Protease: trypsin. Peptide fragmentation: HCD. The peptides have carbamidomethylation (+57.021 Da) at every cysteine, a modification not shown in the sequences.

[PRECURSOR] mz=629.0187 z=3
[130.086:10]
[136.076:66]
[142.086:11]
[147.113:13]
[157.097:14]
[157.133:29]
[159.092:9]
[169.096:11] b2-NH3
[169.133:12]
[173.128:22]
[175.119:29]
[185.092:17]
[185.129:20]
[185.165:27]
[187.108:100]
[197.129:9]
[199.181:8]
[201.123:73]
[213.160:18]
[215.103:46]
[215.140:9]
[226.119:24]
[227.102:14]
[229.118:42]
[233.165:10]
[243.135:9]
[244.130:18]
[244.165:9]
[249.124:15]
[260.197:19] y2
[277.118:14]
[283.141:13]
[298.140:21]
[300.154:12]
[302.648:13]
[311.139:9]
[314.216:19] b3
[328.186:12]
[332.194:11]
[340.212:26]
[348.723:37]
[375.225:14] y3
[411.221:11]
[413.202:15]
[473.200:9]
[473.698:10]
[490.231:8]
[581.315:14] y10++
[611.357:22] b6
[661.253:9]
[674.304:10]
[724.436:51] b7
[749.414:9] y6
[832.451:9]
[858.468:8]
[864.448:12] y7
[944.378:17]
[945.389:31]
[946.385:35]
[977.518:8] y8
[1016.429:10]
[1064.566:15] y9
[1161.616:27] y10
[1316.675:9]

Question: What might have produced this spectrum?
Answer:
#1 KGKPEAIPSLDNFIDKL [0.99]